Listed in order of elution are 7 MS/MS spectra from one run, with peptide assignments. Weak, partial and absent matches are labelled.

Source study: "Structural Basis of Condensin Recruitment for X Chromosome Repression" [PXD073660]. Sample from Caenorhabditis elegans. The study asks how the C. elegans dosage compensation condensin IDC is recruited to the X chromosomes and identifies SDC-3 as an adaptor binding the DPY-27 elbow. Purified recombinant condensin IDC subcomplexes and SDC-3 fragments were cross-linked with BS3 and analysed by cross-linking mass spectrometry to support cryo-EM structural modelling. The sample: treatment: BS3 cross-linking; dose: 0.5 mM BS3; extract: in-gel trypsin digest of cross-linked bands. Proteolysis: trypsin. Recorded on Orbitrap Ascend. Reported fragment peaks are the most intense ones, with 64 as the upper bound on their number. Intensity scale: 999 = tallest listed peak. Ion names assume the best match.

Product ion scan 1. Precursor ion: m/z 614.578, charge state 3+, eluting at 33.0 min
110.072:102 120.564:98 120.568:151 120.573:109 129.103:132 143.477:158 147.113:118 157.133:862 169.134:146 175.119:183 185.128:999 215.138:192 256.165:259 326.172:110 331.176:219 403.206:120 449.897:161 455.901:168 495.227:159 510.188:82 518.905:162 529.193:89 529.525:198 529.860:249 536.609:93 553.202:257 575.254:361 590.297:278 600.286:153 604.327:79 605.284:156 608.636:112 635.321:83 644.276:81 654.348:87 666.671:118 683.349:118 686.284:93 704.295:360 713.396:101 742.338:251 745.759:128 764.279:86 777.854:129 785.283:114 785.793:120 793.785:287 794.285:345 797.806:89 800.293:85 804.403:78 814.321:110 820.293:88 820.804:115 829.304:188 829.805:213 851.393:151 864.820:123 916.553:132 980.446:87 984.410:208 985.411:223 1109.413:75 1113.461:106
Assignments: 175.12 is y1 +R, 403.21 is y3 +NN, 575.25 is y5 +GD, 704.30 is y6 +E, 1109.41 is y9 +EEM(ox), 793.79 is y13++, 529.53 is y13+++, 829.30 is y14++ +A, 553.20 is y14+++, 864.82 is y15++ +A, 185.13 is b2 +LA, 256.17 is b3 +A, 686.28 is y6-H2O, 820.29 is y14-H2O++, 157.13 is a2, 529.86 is y13+++ iso1, 794.29 is y13++ iso1, 829.81 is y14++ iso1
Candidate sequences:
* LAAPVEVEEM(ox)EGDNNR with an iron(III) ion in place of three protons (+52.911 Da) (unlocalised)	0.90

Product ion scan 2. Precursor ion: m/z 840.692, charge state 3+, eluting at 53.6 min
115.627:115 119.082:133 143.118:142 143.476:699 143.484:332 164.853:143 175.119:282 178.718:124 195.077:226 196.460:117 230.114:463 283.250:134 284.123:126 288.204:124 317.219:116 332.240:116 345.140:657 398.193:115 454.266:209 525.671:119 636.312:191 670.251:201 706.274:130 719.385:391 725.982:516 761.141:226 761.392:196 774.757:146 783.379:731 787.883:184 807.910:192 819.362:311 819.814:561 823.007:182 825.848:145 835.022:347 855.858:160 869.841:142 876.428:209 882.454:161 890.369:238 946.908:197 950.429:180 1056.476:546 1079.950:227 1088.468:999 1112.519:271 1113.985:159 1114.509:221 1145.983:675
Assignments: 175.12 is y1 +R, 636.31 is y5, 783.38 is y6 +F, 882.45 is y7 +V, 825.85 is y15++, 890.37 is y16++ +E, 946.91 is y17++ +I, 1088.47 is y20++ +PDA, 725.98 is y20+++, 1145.98 is y21++ +D, 230.11 is b2 +TQ, 345.14 is b3 +D, 719.39 is y6-CH4SO, 1079.95 is y20-NH3++, 1113.99 is y21-CH4SO++, 819.36 is p-CH4SO+++, 835.02 is p-NH3+++, 284.12 is internal PDA
Candidate sequences:
* TQDPDAIEGTASDANNVFSNLM(ox)R with a calcium ion in place of two protons (+37.947 Da) (unlocalised)	0.40

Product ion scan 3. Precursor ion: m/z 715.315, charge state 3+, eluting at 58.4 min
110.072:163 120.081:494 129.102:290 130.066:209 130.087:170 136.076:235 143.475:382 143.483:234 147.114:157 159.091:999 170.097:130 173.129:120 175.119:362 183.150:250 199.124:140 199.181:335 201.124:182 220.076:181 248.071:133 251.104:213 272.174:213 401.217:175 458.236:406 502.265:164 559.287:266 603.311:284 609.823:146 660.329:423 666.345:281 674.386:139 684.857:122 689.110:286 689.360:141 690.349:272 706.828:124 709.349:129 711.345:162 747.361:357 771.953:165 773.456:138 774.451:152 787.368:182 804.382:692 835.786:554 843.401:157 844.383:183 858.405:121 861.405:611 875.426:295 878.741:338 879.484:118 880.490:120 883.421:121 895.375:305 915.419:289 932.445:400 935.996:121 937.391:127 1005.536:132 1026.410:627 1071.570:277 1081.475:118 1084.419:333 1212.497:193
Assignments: 175.12 is y1 +R, 458.24 is y3 +PE(cam), 559.29 is y4 +T, 660.33 is y5 +T, 747.36 is y6 +S, 861.41 is y7 +N, 932.45 is y8 +A, 895.38 is b7, 1026.41 is b8 +M, 1212.50 is b9 +W, 843.40 is y7-H2O, 844.38 is y7-NH3, 915.42 is y8-NH3, 110.07 is immonium H, 120.08 is immonium F, 159.09 is immonium W
Candidate sequences:
* SFHNFFDMWANSTTPE(cam)R	0.70

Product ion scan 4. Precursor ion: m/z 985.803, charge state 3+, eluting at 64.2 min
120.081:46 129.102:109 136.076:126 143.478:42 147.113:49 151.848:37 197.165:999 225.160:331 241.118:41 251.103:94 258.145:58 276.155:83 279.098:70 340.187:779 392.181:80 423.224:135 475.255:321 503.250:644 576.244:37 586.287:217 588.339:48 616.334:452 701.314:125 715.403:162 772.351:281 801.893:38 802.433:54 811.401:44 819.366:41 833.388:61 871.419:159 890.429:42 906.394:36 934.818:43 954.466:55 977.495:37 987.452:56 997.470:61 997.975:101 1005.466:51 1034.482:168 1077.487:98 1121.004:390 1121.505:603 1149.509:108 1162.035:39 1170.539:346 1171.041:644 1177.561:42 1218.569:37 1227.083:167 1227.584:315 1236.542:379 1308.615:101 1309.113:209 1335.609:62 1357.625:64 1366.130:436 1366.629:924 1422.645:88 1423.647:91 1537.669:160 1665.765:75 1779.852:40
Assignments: 147.11 is y1 +K, 276.16 is y2 +E, 423.22 is y3 +F, 586.29 is y4 +Y, 701.31 is y5 +D, 772.35 is y6 +A, 871.42 is y7 +V, 1034.48 is y8 +Y, 1149.51 is y9 +D, 1236.54 is y10 +S, 1335.61 is y11 +V, 1422.65 is y12 +S, 1537.67 is y13 +D, 1665.77 is y14 +K, 833.39 is y14++, 997.47 is y18++, 1077.49 is y19++ +C(cam), 1121.00 is y20++ +S, 1170.54 is y21++ +V, 1227.08 is y22++ +L, 1308.62 is y23++ +Y, 1366.13 is y24++ +D, 225.16 is b2 +(+26)-VV, 340.19 is b3 +D, 503.25 is b4 +Y, 616.33 is b5 +L, 715.40 is b6 +V, 802.43 is b7 +S, 1177.56 is b11, 129.10 is y1-H2O, 258.15 is y2-H2O, 1162.04 is y21-NH3++, 1218.57 is y22-NH3++, 801.89 is b15-H2O++, 197.17 is a2, 475.26 is a4, 588.34 is a5, 251.10 is internal DY-CO, 279.10 is internal DY, 392.18 is internal DYL, 120.08 is immonium F, 136.08 is immonium Y, 997.98 is y18++ iso1, 1121.51 is y20++ iso1, 1171.04 is y21++ iso1, 1227.58 is y22++ iso1, 1309.11 is y23++ iso1, 1366.63 is y24++ iso1, 1423.65 is y12 iso1
Candidate sequences:
* (+26)-VVDYLVSC(cam)SGALKDSVSDYVADYFEK	0.90

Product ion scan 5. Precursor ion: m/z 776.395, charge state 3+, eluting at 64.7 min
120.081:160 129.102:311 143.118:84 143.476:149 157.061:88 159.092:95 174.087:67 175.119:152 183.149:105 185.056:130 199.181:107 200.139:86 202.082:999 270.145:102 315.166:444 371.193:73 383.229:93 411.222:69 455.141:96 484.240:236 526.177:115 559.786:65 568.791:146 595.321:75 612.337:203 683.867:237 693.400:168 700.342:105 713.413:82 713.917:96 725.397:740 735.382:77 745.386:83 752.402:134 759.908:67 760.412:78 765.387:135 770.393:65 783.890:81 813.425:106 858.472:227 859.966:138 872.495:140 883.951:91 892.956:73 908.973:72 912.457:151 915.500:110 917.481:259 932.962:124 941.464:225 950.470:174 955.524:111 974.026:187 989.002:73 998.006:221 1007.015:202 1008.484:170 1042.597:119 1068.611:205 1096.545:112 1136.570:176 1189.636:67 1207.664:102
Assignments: 175.12 is y1 +R, 872.50 is y7, 1042.60 is y9 +GI, 892.96 is y15++, 950.47 is y16++ +D, 1007.02 is y17++ +L, 202.08 is b2 +SN, 315.17 is b3 +I, 783.89 is y13-H2O++, 883.95 is y15-H2O++, 941.46 is y16-H2O++, 998.01 is y17-H2O++, 185.06 is b2-NH3, 411.22 is b4-NH3, 174.09 is a2, 770.39 is p-H2O+++, 120.08 is immonium F
Candidate sequences:
* SNILDSIC(triox)FIMGINKLDNIR	0.35

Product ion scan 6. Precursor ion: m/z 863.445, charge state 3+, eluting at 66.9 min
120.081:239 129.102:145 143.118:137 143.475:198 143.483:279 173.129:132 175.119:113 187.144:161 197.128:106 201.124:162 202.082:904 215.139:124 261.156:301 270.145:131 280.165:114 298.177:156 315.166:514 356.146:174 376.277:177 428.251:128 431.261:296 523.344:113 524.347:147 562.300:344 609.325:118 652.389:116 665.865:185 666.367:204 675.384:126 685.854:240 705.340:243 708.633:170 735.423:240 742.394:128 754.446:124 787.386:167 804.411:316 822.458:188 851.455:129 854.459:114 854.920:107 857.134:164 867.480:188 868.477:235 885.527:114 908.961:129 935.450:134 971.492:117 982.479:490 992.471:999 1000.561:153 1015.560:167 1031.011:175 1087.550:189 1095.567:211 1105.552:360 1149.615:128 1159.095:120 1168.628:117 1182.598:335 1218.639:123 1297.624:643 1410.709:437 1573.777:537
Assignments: none
Candidate sequences: unidentified

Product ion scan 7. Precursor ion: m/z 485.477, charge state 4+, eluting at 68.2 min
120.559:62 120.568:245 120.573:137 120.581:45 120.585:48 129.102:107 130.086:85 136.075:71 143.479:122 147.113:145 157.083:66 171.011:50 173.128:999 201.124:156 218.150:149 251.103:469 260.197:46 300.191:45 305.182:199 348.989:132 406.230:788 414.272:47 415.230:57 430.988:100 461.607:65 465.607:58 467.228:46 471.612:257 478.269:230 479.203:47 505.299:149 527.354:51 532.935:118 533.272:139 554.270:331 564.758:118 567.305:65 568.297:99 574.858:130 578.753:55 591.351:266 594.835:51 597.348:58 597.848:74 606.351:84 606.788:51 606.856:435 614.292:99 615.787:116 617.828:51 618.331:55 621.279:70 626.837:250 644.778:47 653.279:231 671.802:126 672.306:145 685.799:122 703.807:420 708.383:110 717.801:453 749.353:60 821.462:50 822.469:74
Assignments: 147.11 is y1 +K, 218.15 is y2 +A, 305.18 is y3 +S, 406.23 is y4 +T, 505.30 is y5 +V, 615.79 is y11++, 129.10 is y1-H2O, 130.09 is y1-NH3, 201.12 is y2-NH3, 606.79 is y11-H2O++, 251.10 is a2, 300.19 is internal IVS, 136.08 is immonium Y
Candidate sequences:
* DYAM(ox)IVSLLMNEVTSAK + a calcium ion in place of two protons (+37.947 Da) (site open)	0.30
* DYAMIVSLLM(ox)NEVTSAK with a calcium ion in place of two protons (+37.947 Da) (unlocalised)	0.10